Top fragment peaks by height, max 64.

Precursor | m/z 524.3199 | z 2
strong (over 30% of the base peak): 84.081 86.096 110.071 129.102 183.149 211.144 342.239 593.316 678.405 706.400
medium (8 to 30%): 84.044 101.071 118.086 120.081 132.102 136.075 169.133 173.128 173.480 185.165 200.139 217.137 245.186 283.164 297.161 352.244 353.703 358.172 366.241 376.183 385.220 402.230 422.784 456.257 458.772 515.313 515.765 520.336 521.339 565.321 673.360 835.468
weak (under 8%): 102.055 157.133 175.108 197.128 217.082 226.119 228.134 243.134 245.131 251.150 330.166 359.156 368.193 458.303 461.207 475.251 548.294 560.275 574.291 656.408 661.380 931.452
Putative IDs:
1. RLDAHLPLL, almost certain
Mods: none
Chemical formula: C48H82N14O12
Calculated mass: 1046.6237 Da
Error: +1.5 ppm
Explained intensity: 55%
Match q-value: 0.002
Observed mass: 1046.625 Da
Assignments: y1 +L = 132.102; y2 +L = 245.186; y3 +P = 342.239; b3 +RLD = 385.220; b4 +A = 456.257; b5 +H = 593.316; b5²⁺ = 297.161; b6 +L = 706.400; b6²⁺ = 353.703; b7²⁺ +P = 402.230; b8²⁺ +L = 458.772; b3-NH3 = 368.193; a5 = 565.321; a6 = 678.405; precursor-H2O²⁺ = 515.313; internal-LP-CO = 183.149; internal-LP = 211.144; internal-HL = 251.150; Imm-L/I = 86.096; Imm-H = 110.071

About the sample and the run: The sample was obtained from Homo sapiens. Recorded for this sample: run type: fraction series; strain: SK-N-MC expressing HLA-A*02:01; material: cells; health: Ewing sarcoma; treatment: interferon gamma; dose: 100 IU/mL; time: 24 h; extract: HLA class I peptides (bb7.2 immunoprecipitation); fraction: 9. The peptides went into the measurement without being digested by a protease. Precursors were fragmented using HCD; instrument: Orbitrap Fusion.